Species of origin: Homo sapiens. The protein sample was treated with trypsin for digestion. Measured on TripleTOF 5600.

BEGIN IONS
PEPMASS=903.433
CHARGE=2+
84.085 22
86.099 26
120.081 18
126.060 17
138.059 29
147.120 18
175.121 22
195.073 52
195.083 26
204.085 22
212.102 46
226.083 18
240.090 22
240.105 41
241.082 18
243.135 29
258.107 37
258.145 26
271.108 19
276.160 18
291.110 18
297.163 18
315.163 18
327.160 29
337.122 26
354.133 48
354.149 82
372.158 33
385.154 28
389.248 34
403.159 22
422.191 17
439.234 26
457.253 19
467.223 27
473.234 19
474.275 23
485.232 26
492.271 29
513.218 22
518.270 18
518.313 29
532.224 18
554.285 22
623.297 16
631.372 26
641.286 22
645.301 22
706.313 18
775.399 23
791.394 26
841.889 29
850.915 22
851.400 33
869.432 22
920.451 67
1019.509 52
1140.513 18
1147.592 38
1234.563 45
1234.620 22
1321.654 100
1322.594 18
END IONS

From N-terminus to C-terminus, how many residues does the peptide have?
Peptide length = 15 residues.

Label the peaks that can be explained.
276.160: y2+, 389.248: y3+, 631.372: y5+, 791.394: y6+, 920.451: y7+, 1019.509: y8+, 1147.592: y9+, 1234.620: y10+, 1321.654: y11+, 258.107: b2+, 372.158: b3+, 485.232: b4+, 258.145: y2-H2O+, 240.105: b2-H2O+, 241.082: b2-NH3+, 354.149: b3-H2O+, 467.223: b4-H2O+, 641.286: b6-H2O+, 86.099: Imm-L/I

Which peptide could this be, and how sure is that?
1. EQNLSSQVEC[+57.0215]LELEK (confidence 0.99)

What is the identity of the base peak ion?
Identity of m/z 1321.654: y11+ - the last 11 residues (SSQVECLELEK), charge 1+.

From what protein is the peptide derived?
Centromere protein F (CENPF, P49454), residues 2468 to 2482.

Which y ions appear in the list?
y2, y3, y5, y6, y7, y8, y9, y10 and y11.

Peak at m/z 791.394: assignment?
m/z 791.394 is identified as y6+, representing the last 6 residues (CLELEK), charge 1+.